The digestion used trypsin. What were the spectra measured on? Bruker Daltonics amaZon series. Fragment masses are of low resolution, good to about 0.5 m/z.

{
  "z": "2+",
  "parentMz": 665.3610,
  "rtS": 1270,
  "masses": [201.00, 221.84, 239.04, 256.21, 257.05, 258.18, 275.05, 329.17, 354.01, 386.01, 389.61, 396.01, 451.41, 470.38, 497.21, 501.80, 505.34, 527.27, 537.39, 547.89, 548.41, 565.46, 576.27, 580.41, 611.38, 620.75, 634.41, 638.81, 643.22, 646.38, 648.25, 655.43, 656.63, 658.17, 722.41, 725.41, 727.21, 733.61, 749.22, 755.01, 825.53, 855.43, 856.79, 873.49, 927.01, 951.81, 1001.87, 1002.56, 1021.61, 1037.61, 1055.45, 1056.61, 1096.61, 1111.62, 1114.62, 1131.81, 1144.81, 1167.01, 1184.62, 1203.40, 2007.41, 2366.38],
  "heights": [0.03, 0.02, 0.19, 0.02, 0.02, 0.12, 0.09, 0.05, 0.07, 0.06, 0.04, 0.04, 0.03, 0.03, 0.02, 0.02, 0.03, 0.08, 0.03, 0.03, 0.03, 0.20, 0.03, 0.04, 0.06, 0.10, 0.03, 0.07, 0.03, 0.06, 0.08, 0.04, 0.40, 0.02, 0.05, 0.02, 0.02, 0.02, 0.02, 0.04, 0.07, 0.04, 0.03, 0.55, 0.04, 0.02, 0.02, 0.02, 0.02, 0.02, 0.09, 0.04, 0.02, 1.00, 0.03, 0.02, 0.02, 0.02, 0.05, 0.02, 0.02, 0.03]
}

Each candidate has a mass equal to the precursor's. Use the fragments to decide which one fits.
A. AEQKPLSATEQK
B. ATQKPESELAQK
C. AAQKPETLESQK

Candidate A, AEQKPLSATEQK. Per candidate, the matched b and y ions number 10 for A, 4 for B and 2 for C.

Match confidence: 0.99
Identified fragments: [(201.00, "b2"), (258.18, "y2-NH3"), (275.05, "y2"), (329.17, "b3"), (505.34, "y4"), (537.39, "b5-NH3"), (565.46, "y10^2+"), (576.27, "y5"), (620.75, "y11-H2O^2+"), (646.38, "y6-NH3"), (656.63, "parent-H2O^2+"), (825.53, "b8"), (855.43, "y8-H2O"), (873.49, "y8"), (1037.61, "b10-H2O"), (1055.45, "b10"), (1056.61, "b10 isotope"), (1111.62, "y10-H2O")]